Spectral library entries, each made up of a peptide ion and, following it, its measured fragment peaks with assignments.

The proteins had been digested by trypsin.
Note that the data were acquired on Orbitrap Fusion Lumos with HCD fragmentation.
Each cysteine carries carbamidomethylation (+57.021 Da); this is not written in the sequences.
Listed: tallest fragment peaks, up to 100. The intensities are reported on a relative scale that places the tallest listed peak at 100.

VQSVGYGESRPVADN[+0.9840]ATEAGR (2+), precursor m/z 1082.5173
mass=158.092;height=4 [y1-NH3]
mass=162.455;height=1
mass=171.075;height=2
mass=172.980;height=1
mass=175.118;height=16 [y1]
mass=178.256;height=65
mass=179.102;height=2
mass=186.075;height=2
mass=193.096;height=2
mass=194.262;height=2
mass=197.091;height=2
mass=198.087;height=2
mass=201.123;height=2
mass=204.086;height=3
mass=211.107;height=4 [b2-NH3]
mass=213.086;height=2
mass=228.133;height=14 [b2]
mass=232.139;height=4 [y2]
mass=244.129;height=2 [internal SVG]
mass=258.108;height=2 [internal EAG]
mass=286.150;height=5 [y3-NH3]
mass=297.155;height=12 [b3-H2O]
mass=303.176;height=27 [y3]
mass=315.165;height=9 [b3]
mass=354.178;height=3
mass=355.162;height=2
mass=368.228;height=2
mass=396.222;height=5 [b4-H2O]
mass=400.180;height=2
mass=424.071;height=2
mass=432.218;height=6 [y4]
mass=471.220;height=3
mass=474.208;height=2
mass=533.264;height=4 [y5]
mass=551.261;height=2 [y11++]
mass=560.277;height=4
mass=604.302;height=100 [y6]
mass=612.370;height=6
mass=672.826;height=34 [y13++]
mass=679.340;height=2
mass=701.317;height=7 [y7-H2O]
mass=702.305;height=5 [y7-NH3]
mass=719.265;height=3
mass=719.329;height=60 [y7]
mass=741.357;height=2
mass=752.389;height=2
mass=757.384;height=2
mass=815.771;height=2
mass=834.357;height=5 [y8]
mass=839.419;height=4
mass=847.394;height=3 [y16++]
mass=847.886;height=4
mass=849.380;height=2
mass=867.376;height=3
mass=874.757;height=3
mass=875.901;height=5 [y17++]
mass=905.391;height=7 [y9]
mass=917.790;height=9
mass=925.436;height=7 [y18++]
mass=940.762;height=3
mass=940.865;height=3
mass=968.950;height=6 [y19++]
mass=985.484;height=2
mass=989.019;height=3
mass=1011.806;height=2
mass=1016.524;height=3
mass=1018.517;height=10
mass=1035.515;height=4 [a10]
mass=1060.501;height=10
mass=1063.511;height=17 [b10]
mass=1065.492;height=6
mass=1067.510;height=4
mass=1073.505;height=32 [prec-H2O++]
mass=1094.327;height=2
mass=1101.512;height=29 [y11]
mass=1231.640;height=3
mass=1240.591;height=2 [y12-NH3]
mass=1327.618;height=6 [y13-NH3]
mass=1340.941;height=3
mass=1373.710;height=4
mass=1415.643;height=2
mass=1445.694;height=49 [b14]
mass=1457.649;height=2
mass=1462.721;height=4
mass=1463.707;height=11
mass=1488.724;height=2
mass=1513.676;height=7 [y15-NH3]
mass=1542.707;height=3 [b15-H2O]
mass=1560.718;height=67 [b15]
mass=1676.749;height=3 [y16-NH3]
mass=1677.755;height=3 [y16-NH3 iso1]
mass=1690.764;height=4
mass=1697.732;height=2
mass=1733.764;height=12 [y17-NH3]
mass=1832.834;height=4 [y18-NH3]
mass=1861.848;height=9 [b18]
mass=1919.857;height=3 [y19-NH3]
mass=1989.888;height=3
ID confidence: 0.99